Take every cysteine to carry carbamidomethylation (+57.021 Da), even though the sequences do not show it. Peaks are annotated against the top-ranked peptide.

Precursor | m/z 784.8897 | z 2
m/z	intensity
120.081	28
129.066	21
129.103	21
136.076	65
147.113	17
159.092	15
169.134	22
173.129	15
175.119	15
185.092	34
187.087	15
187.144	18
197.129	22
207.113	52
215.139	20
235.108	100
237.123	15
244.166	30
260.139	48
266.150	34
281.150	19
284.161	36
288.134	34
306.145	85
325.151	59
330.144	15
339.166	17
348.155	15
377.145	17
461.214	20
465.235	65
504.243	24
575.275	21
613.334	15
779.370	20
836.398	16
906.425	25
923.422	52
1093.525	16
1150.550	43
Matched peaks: 147.11 y1 +K, 504.24 y4 +NNE, 575.28 y5 +A, 779.37 y7 +GF, 923.42 y9 +GS, 1093.53 y11 +GL, 1150.55 y12 +G, 235.11 b2 +AY, 306.15 b3 +A, 129.10 y1-H2O, 288.13 b3-H2O, 207.11 a2, 120.08 immonium F, 136.08 immonium Y
Matches:
- AYALGGLGSGFANNEK	99%
Mods: none | Theoretical neutral mass: 1567.7631 Da | Mass error: +1.1 ppm | Intensity explained: 47% | Organism: Saccharomyces cerevisiae | Observed mass: 1567.765 Da | Termini: one end was not made by the enzyme | Order not shown by the fragments: A1-Y2, G6-L7, G8-S9, G10-F11, N13-E15

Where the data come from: Sample: Saccharomyces cerevisiae. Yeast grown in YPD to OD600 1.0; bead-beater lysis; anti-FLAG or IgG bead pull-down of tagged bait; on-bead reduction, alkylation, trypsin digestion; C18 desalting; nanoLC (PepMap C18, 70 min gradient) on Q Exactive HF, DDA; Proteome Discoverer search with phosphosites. Recorded for this sample: material: affinity-purified protein complexes from cell lysate; medium: YPD rich medium; time: grown to OD600 1.0; extract: anti-FLAG or IgG bead affinity purification, on-bead trypsin digest. enzyme=trypsin. Instrument used: Q Exactive HF. Fragmentation used: HCD.